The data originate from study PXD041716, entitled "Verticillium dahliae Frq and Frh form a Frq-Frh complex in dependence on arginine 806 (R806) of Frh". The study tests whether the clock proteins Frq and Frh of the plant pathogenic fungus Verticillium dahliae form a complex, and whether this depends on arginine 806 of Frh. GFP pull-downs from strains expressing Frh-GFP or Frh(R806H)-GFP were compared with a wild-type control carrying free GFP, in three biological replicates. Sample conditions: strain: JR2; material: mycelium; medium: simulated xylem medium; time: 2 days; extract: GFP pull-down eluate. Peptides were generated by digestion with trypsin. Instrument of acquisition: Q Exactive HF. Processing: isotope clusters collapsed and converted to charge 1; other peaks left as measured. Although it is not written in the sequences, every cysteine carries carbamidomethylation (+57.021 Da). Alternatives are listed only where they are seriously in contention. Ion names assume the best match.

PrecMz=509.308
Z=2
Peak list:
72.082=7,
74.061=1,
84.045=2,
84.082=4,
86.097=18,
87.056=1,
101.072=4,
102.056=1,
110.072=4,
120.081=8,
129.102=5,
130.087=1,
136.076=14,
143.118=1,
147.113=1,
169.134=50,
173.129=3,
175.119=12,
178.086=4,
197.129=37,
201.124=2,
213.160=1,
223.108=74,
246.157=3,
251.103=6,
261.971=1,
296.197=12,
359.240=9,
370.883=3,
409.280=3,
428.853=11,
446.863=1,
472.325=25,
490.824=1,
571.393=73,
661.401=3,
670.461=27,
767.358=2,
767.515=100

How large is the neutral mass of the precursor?
1016.601 Da, calculated as (m/z − 1.00728) × 2.

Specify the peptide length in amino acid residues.
The peptide has 9 residues.

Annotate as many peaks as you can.
72.08 V immonium
86.10 L/I immonium
136.08 Y immonium
169.13 internal PV-CO
175.12 y1+
197.13 internal PV
213.16 internal VL
223.11 a2+
246.16 y2+
251.10 b2+
296.20 internal PVV
359.24 y3+
409.28 internal PVVL
472.33 y4+
571.39 y5+
670.46 y6+
767.52 y7+

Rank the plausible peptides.
SYPVVLLAR
Confidence: 99%

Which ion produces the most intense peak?
m/z: 767.515 | Ion: y7+ | Description: the last 7 residues (PVVLLAR), charge 1+

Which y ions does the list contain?
y1, y2, y3, y4, y5, y6 and y7.

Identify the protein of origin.
Short chain dehydrogenase (BJF96_g281, A0A2J8EU16), residues 28 to 36.